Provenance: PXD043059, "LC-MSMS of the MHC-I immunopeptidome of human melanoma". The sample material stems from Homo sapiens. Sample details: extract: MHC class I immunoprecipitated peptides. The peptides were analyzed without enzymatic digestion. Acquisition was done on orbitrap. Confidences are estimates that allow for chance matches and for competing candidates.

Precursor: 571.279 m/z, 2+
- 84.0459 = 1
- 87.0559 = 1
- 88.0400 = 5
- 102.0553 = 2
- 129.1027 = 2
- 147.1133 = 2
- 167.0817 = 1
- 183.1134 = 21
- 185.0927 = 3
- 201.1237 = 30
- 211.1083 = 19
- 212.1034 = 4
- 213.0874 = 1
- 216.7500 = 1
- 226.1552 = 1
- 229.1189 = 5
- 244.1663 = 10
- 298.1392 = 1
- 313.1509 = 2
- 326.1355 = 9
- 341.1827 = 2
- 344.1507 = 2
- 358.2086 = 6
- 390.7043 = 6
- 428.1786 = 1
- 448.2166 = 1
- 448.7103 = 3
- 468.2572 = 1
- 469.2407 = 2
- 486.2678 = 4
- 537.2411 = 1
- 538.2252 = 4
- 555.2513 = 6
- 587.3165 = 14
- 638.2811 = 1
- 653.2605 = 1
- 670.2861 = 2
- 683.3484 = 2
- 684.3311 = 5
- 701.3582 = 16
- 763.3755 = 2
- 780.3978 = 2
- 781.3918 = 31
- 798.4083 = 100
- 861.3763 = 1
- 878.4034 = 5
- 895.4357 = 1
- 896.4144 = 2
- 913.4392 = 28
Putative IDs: {"EVDPNTQNPK": "99%"}
PTMs: none
Protein: Huntingtin (HTT, P42858)
Residues whose order the peaks leave open: E1-V2
Peak annotations:
* 84.05 = Imm-E-H2O
* 87.06 = Imm-N
* 88.04 = Imm-D
* 102.06 = a1
* 129.10 = y1-H2O
* 147.11 = y1
* 185.09 = internal-DP-CO
* 201.12 = a2
* 211.11 = b2-H2O
* 212.10 = internal-PN
* 213.09 = internal-DP
* 226.16 = y2-H2O
* 229.12 = b2
* 244.17 = y2
* 313.15 = internal-PNT
* 326.14 = b3-H2O
* 341.18 = y3-NH3
* 358.21 = y3
* 390.70 = y7-H2O++
* 428.18 = internal-DPNT
* 448.22 = y8-H2O++
* 448.71 = y8-NH3++
* 468.26 = y4-H2O
* 469.24 = y4-NH3
* 486.27 = y4
* 555.25 = internal-PNTQN
* 587.32 = y5
* 638.28 = b6-H2O
* 683.35 = y6-H2O
* 684.33 = y6-NH3
* 701.36 = y6
* 780.40 = y7-H2O
* 781.39 = y7-NH3
* 798.41 = y7
* 895.44 = y8-H2O
* 896.41 = y8-NH3
* 913.44 = y8